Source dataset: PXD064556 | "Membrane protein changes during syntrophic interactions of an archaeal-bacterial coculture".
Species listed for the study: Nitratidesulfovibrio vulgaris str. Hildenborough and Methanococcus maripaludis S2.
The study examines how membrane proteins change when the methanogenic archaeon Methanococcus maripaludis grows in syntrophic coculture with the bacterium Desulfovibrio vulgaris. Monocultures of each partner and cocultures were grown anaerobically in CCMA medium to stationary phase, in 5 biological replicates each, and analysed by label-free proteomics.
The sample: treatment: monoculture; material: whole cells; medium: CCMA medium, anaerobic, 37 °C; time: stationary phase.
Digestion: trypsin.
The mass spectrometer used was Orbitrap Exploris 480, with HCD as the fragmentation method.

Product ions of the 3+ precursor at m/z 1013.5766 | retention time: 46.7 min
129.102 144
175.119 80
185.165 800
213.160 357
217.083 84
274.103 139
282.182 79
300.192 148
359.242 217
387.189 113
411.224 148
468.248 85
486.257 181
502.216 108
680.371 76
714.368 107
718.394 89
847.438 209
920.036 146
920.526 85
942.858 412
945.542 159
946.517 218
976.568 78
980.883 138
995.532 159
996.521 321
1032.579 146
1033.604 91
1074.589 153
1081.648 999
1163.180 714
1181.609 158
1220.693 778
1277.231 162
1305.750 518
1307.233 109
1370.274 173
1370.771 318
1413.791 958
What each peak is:
mz,ion
175.12,y1 +R
359.24,y3 +IA
718.39,y6 +IMD
847.44,y7 +E
946.52,y8 +V
1074.59,y9 +K
680.37,y12++ +GLD
920.04,y16++
976.57,y17++ +L
1081.65,y19++ +PI
1163.18,y20++ +Y
1220.69,y21++ +D
1277.23,y22++ +I
1305.75,y23++ +G
1370.27,y24++ +E
1413.79,y25++ +S
942.86,y25+++
213.16,b2 +VI
300.19,b3 +S
486.26,b5 +EG
714.37,b7 +ID
282.18,b3-H2O
411.22,b4-H2O
468.25,b5-H2O
185.17,a2
217.08,internal SE
274.10,internal SEG
387.19,internal ISEG
1370.77,y24++ 13C
Interpretation: VISEGIDYPILRPLIGLDKVEIMDIAR
Confidence: near certain
Modified residues: none; Precursor mass error: +6.4 ppm; From protein: Probable tRNA sulfurtransferase (thiI, Q6LXJ6); Protein's organism: Methanococcus maripaludis; Observed mass: 3037.708 Da; Order taken from the database: V1-I2, P9-I10, R12-I15, G16-D18, I22-D24, I25-A26